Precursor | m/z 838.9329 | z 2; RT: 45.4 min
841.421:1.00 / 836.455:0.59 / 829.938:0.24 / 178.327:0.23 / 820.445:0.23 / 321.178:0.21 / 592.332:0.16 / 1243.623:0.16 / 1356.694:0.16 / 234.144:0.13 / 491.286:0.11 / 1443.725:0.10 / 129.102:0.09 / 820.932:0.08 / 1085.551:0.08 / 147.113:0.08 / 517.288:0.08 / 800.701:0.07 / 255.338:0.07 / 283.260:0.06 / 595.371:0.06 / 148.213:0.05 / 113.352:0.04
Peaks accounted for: 147.113 [y(1) +K]; 234.144 [y(2) +S]; 321.178 [y(3) +S]; 491.286 [y(5) +GL]; 592.332 [y(6) +T]; 836.455 [y(8) +PF]; 841.421 [b(7)]; 1085.551 [b(9) +PF]; 1243.623 [b(11) +TG]; 1356.694 [b(12) +L]; 1443.725 [b(13) +S]; 129.102 [y(1)-H2O]; 829.938 [prec-H2O(2+)]
First choice: LREQQADPFTGLSSK
Confidence in the match: 0.99
Also possible: none found
Modified residues: none
Elemental formula: C72H117N21O25
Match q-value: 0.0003
Measured neutral mass: 1675.851 Da
Stretches of unproven order: L1-D7, P8-F9

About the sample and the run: Species in the dataset: Yarrowia lipolytica and Rhodotorula toruloides. Sample conditions: strain: IFO0880; material: cells; method: label-free data-dependent acquisition, Orbitrap Fusion Lumos. Proteins were proteolysed with trypsin. The fragmentation method was HCD.